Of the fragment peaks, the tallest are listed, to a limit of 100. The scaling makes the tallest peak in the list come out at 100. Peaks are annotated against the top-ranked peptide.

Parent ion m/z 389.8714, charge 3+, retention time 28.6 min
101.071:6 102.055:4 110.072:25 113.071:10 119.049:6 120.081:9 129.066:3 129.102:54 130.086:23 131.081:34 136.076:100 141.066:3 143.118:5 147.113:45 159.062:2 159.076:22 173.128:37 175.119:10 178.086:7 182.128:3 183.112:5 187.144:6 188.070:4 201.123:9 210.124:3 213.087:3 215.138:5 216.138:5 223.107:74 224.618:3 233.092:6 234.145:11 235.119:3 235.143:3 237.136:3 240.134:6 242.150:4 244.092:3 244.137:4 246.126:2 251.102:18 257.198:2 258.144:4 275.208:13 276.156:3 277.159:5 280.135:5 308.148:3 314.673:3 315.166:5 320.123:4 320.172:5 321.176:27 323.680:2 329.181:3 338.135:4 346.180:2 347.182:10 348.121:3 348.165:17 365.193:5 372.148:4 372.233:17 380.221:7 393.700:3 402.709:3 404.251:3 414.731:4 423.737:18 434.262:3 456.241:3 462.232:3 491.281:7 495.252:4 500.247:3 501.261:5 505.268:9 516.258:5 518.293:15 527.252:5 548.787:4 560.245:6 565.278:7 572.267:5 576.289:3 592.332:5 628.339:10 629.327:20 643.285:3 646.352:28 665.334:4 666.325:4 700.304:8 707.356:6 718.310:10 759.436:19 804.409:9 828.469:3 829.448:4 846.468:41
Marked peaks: 147.11 y1, 275.21 y2, 404.25 y3, 518.29 y4, 646.35 y5, 323.68 y5^2, 759.44 y6, 380.22 y6^2, 846.47 y7, 423.74 y7^2, 505.27 y8^2, 548.79 y9^2, 159.08 b2, 129.10 y1-H2O, 130.09 y1-NH3, 257.20 y2-H2O, 501.26 y4-NH3, 628.34 y5-H2O, 629.33 y5-NH3, 314.67 y5-H2O^2, 315.17 y5-NH3^2, 829.45 y7-NH3, 414.73 y7-H2O^2, 141.07 b2-H2O, 131.08 a2, 173.13 int. SI-CO, 183.11 int. SI-H2O, 201.12 int. SI, 223.11 int. SY-CO, 233.09 int. SY-H2O, 240.13 int. EK-H2O, 242.15 int. IQ, 244.09 int. NE, 251.10 int. SY, 258.14 int. EK, 320.12 int. SYS-H2O, 329.18 int. SIQ, 338.14 int. SYS, 372.15 int. QNE, 500.25 int. QNEK, 101.07 immonium Q, 102.06 immonium E, 136.08 immonium Y
Rank 1: ASYSIQNEKK
Confidence: 0.99
Theoretical neutral mass: 1166.5932 Da
Mass error: -0.7 ppm
Backbone bonds with an ion: 9 of 9
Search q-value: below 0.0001
Neutral mass: 1166.592 Da

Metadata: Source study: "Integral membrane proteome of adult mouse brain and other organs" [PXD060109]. Sampled organism(s): Mus musculus. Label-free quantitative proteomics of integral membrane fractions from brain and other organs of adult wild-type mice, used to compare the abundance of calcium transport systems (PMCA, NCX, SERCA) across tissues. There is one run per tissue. The sample: genotype: wild type; material: lung; extract: integral membrane fraction (carbonate-extracted); time: adult. Protease used: trypsin.